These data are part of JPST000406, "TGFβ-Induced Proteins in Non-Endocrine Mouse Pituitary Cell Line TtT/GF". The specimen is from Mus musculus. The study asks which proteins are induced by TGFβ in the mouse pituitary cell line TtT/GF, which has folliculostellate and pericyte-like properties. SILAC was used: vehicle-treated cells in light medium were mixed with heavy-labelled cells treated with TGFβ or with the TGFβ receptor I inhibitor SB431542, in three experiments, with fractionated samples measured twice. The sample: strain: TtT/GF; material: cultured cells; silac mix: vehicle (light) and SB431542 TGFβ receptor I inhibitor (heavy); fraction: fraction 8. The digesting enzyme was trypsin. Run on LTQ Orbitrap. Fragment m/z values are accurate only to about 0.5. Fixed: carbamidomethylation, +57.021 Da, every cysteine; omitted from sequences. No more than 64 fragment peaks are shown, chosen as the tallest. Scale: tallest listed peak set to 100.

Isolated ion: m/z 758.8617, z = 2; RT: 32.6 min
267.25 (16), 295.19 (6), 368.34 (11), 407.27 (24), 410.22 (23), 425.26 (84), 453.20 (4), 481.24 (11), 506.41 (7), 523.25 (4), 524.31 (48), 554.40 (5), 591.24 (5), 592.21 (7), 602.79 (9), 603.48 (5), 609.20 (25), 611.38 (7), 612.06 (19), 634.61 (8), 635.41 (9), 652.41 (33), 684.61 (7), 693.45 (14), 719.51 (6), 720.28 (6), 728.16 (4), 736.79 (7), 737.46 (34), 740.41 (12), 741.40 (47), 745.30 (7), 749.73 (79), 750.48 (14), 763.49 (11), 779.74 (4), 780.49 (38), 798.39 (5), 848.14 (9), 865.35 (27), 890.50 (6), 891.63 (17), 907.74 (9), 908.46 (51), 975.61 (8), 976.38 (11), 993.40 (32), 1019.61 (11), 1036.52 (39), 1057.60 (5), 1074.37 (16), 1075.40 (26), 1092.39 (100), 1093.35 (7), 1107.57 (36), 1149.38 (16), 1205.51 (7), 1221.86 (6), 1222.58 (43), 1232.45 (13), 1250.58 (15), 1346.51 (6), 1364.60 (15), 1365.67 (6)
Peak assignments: y2 267.25, b2 295.19, y3 368.34, y4-H2O 407.27, b3 410.22, y4 425.26, a4 453.20, b4 481.24, y5-H2O 506.41, y5 524.31, y10^2 554.40, b5-H2O 591.24, b5-NH3 592.21, y11-H2O^2 602.79, b5 609.20, y11^2 612.06, y6-NH3 635.41, y6 652.41, y12^2 693.45, b6-NH3 720.28, b6 737.46, precursor-H2O^2 749.73, y7-NH3 763.49, y7 780.49, b7 865.35, y8-H2O 890.50, y8 908.46, b8-NH3 976.38, b8 993.40, y9-NH3 1019.61, y9 1036.52, b9-H2O 1074.37, b9-NH3 1075.40, b9 1092.39, b9 13C 1093.35, y10 1107.57, b10 1149.38, y11-NH3 1205.51, y11 1222.58, b11-H2O 1232.45, b11 1250.58, b12-H2O 1346.51, b12 1364.60, b12 13C 1365.67
ID: MYDAQQQQVGTNK(+6.02), almost certain, 99%
Modified residues: a heavy SILAC label on K13
Precursor error: +0.3 ppm
Bond coverage: 12 of 12
Protein: Prolow-density lipoprotein receptor-related protein 1 (Lrp1, Q91ZX7)
Protein positions: 795-807
Species: Mus musculus
Precursor neutral mass: 1515.709 Da